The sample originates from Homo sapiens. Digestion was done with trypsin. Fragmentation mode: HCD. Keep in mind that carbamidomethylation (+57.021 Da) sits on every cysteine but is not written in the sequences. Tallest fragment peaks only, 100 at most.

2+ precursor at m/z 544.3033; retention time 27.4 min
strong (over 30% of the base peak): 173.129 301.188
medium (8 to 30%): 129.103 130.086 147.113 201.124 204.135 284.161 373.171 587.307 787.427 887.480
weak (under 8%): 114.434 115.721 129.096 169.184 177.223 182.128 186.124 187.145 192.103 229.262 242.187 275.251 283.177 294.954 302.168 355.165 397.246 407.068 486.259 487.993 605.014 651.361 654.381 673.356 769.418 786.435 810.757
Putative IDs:
1) TVTLKEDPGK - confident, 99%
Elemental formula: C47H82N12O17 | Mass error: -0.0 ppm | Explained intensity: 86% | Backbone bonds with an ion: 6 of 9 | From protein: Glutamine--tRNA ligase (QARS1, P47897) | Position in protein: 765-774 | Organism: Homo sapiens | Observed mass: 1086.592 Da | Stretches of unproven order: T1-V2, K5-D7
Fragment assignments: 301.188 = y(3), 173.129 = a(2), 787.427 = b(7), 129.103 = y(1)-H2O, 201.124 = b(2), 204.135 = y(2), 147.113 = y(1), 887.480 = y(8), 284.161 = b(3)-H2O, 130.086 = y(1)-NH3, 373.171 = KED internal, 397.246 = b(4)-H2O, 786.435 = y(7), 186.124 = y(2)-H2O, 283.177 = y(3)-H2O, 673.356 = y(6), 654.381 = b(6)-H2O, 486.259 = LKED internal, 242.187 = LK internal, 769.418 = b(7)-H2O, 302.168 = b(3), 355.165 = KED-H2O internal